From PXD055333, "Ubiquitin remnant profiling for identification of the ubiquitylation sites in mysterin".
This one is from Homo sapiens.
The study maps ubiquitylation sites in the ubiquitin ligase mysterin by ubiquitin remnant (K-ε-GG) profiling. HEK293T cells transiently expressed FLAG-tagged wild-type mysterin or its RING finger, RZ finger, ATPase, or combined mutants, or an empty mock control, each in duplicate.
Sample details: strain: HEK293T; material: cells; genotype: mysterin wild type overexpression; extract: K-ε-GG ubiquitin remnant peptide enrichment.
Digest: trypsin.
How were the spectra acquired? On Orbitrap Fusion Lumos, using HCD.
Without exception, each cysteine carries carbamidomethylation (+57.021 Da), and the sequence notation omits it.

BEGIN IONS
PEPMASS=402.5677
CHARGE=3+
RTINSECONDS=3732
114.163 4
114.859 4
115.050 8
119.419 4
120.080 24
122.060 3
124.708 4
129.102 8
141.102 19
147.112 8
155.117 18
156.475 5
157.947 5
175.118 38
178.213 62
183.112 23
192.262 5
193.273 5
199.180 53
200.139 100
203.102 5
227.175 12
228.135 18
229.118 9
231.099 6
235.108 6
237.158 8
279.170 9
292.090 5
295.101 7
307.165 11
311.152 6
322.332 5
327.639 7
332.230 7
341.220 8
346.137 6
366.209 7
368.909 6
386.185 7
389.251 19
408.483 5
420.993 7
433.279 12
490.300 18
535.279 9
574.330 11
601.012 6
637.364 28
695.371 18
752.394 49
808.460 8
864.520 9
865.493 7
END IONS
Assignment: NILIDFTK[GG]K
Chance of being right: 0.98
Modifications: a diglycine remnant of ubiquitin on K8 | Theoretical neutral mass: 1204.6816 Da | Share of listed intensity explained: 37% | Protein's organism: Homo sapiens | Observed mass: 1204.681 Da
Ions assigned: 147.112 is y1 +K; 389.251 is y2 +K[GG]; 490.300 is y3 +T; 637.364 is y4 +F; 752.394 is y5 +D; 228.135 is b2 +NI; 341.220 is b3 +L; 129.102 is y1-H2O; 200.139 is a2; 120.080 is Imm-F